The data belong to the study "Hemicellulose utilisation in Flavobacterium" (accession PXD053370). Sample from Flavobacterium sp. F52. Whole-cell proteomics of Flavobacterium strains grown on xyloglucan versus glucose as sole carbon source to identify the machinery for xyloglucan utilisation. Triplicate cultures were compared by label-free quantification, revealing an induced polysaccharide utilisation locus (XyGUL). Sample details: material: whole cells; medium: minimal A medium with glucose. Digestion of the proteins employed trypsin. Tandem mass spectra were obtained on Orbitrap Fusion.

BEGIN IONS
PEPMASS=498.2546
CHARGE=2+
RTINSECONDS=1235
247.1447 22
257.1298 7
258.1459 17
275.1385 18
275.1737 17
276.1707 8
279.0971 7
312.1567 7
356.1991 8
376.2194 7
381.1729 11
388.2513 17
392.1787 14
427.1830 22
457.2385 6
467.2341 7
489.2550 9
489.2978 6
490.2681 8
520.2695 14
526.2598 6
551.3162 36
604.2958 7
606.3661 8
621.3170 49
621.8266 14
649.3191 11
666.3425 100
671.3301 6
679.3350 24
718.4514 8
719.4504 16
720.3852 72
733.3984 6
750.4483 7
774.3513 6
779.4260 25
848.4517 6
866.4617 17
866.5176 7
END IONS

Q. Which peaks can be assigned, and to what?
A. 258.15 -> y2-NH3 | 275.17 -> y2 | 279.10 -> internal DY | 312.16 -> b3-H2O | 388.25 -> y3 | 392.18 -> internal LDY | 427.18 -> b4-H2O | 489.26 -> precursor-H2O++ | 551.32 -> y4 | 649.32 -> y5-NH3 | 666.34 -> y5 | 779.43 -> y6 | 848.45 -> y7-H2O | 866.46 -> y7

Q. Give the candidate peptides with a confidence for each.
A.
  ESLDYIQK - 0.99

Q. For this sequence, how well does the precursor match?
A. The m/z should be 498.2558 in theory, so the error is -2.5 ppm.

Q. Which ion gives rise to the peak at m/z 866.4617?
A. The ion y7 accounts for m/z 866.4617: the last 7 residues (SLDYIQK), charge 1+.

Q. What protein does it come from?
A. Acetate--CoA ligase (NU08_2234, A0A444VYS4, Flavobacterium anhuiense), residues 353 to 360 (shared; other genes: 1).

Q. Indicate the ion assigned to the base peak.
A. It is y5 at m/z 666.3425: the last 5 residues (DYIQK), charge 1+.